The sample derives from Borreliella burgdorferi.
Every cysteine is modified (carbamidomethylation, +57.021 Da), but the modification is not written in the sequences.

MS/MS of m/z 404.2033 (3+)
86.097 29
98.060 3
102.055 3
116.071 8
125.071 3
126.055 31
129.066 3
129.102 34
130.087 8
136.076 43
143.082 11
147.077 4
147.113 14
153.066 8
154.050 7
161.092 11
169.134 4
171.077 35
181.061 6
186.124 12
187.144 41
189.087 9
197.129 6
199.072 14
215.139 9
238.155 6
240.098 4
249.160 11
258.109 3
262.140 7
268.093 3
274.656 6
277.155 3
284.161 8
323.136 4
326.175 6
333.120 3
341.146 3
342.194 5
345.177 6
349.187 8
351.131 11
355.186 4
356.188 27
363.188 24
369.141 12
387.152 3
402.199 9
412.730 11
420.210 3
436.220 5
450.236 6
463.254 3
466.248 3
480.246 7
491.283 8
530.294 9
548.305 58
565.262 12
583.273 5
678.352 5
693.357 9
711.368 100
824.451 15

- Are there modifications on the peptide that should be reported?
  Yes, report cyclisation to pyroglutamate on the N-terminus.

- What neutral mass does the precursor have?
  1209.588 Da, calculated as (m/z − 1.00728) × 3.

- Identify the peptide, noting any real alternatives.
  1) (-18.01)-ESSTIYGKTDK, 0.99

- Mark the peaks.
  immonium L/I (86.097) | immonium E (102.055) | y1-H2O (129.102) | y1-NH3 (130.087) | immonium Y (136.076) | y1 (147.113) | internal ST-CO (161.092) | a2 (171.077) | b2-H2O (181.061) | internal GK (186.124) | internal TI-CO (187.144) | internal ST (189.087) | internal TI-H2O (197.129) | b2 (199.072) | internal TI (215.139) | internal IY-CO (249.160) | a3 (258.109) | y2 (262.140) | b3-H2O (268.093) | y5++ (274.656) | internal IY (277.155) | y3-H2O (345.177) | internal YGK (349.187) | y6++ (356.188) | y3 (363.188) | b4-H2O (369.141) | b4 (387.152) | internal GKTD (402.199) | y7++ (412.730) | internal YGKT (450.236) | y8++ (463.254) | y4 (491.283) | y5-H2O (530.294) | y5 (548.305) | y6-H2O (693.357) | y6 (711.368) | y7 (824.451)

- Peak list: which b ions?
  b2 and b4.

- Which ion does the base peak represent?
  m/z 711.368: y6, the last 6 residues (YGKTDK), charge 1+.

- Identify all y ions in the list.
  y1, y2, y3, y4, y5, y6, y7 and y8.